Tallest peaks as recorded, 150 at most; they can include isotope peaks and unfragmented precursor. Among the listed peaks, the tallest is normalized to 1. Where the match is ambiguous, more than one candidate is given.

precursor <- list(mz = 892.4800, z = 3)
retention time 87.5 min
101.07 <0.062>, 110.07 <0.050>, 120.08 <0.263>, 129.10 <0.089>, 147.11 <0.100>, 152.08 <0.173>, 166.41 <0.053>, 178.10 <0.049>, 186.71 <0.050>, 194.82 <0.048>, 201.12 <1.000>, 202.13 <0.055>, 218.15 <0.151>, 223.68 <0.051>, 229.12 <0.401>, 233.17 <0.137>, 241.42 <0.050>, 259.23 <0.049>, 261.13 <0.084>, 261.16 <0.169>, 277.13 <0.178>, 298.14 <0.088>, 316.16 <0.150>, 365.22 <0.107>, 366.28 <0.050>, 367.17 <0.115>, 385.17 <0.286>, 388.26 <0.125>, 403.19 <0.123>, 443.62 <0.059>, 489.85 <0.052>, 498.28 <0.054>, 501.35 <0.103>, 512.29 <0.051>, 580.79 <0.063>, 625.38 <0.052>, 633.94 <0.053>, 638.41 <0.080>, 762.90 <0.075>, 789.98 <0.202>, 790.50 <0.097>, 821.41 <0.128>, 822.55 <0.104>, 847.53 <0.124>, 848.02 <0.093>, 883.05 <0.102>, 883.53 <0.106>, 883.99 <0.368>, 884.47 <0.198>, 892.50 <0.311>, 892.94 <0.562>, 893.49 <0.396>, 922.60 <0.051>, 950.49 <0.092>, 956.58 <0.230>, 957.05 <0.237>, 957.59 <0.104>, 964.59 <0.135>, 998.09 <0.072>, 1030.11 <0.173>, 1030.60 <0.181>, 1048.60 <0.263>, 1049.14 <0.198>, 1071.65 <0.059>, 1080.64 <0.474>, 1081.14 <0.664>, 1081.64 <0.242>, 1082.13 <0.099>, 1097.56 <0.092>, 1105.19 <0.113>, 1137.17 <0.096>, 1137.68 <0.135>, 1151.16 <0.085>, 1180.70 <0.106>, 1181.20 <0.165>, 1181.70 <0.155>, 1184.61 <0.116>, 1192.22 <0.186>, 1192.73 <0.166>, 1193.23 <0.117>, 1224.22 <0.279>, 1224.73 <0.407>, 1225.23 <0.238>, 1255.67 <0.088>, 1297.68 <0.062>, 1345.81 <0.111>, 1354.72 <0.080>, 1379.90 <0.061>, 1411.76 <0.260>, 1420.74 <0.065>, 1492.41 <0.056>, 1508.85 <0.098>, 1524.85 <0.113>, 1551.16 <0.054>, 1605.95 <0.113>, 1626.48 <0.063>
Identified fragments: 201.12 a2, 229.12 b2, 385.17 b4-H2O, 120.08 imm F, 789.98 y14²⁺, 316.16 b3, 388.26 y4, 403.19 b4, 501.35 y5, 147.11 y1, 129.10 y1-H2O, 298.14 b3-H2O, 638.41 y6, 101.07 imm Q, 202.13 a2+i, 110.07 imm H
Hits: {"DISSITM[Oxidation]FADYRLPQVLAHLGALK": "90%"}
Mods: oxidation on M7; Elemental formula: C121H195N31O35S; Theoretical neutral mass: 2674.4153 Da; Precursor mass error: +1.1 ppm; Bond coverage: 8 of 23; Protein match: Queuosine 5'-phosphate N-glycosylase/hydrolase (QNG1, Q5T6V5); Taxon: Homo sapiens; Observed mass: 2674.418 Da; Stretches of unproven order: D1-I2, I5-D10, Y11-A18, G21-L23

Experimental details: Taxonomy: Homo sapiens. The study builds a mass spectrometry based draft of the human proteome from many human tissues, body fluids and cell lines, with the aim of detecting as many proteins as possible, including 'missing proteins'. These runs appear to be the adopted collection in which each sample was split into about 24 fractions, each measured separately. Digestion was done with trypsin. Frag. method: HCD.